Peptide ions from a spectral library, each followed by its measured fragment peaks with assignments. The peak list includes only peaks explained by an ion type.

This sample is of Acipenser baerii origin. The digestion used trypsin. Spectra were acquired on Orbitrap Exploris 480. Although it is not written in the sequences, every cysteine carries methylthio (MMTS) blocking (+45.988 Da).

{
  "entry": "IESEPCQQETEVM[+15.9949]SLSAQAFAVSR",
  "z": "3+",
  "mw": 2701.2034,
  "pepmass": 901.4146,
  "ms2": [[102.055, 74, "imm E"], [104.052, 78, "imm M"], [175.119, 73, "y(1)"], [215.138, 96, "a(2)"], [217.080, 32, "internal ES"], [243.134, 182, "b(2)"], [262.151, 160, "y(2)"], [312.156, 43, "b(3)-H2O"], [330.166, 86, "b(3)"], [344.191, 32, "y(3)-NH3"], [361.216, 102, "y(3)"], [375.115, 83, "internal PCQ"], [432.254, 158, "y(4)"], [441.198, 98, "b(4)-H2O"], [459.209, 150, "b(4)"], [503.173, 76, "internal PCQQ"], [579.324, 311, "y(5)"], [650.362, 346, "y(6)"], [705.257, 31, "b(6)"], [733.263, 50, "internal PCQQET"], [760.411, 34, "y(7)-H2O"], [778.421, 432, "y(7)"], [849.459, 471, "y(8)"], [918.472, 64, "y(9)-H2O"], [936.490, 999, "y(9)"], [961.376, 197, "b(8)"], [1049.574, 221, "y(10)"], [1072.401, 44, "b(9)-H2O"], [1090.413, 94, "b(9)"], [1118.590, 53, "y(11)-H2O"], [1136.606, 432, "y(11)"], [1173.444, 63, "b(10)-H2O"], [1191.465, 45, "b(10)"], [1302.494, 99, "b(11)-H2O"], [1320.510, 34, "b(11)"], [1401.560, 46, "b(12)-H2O"], [1419.573, 133, "b(12)"]]
}
How sure: 90%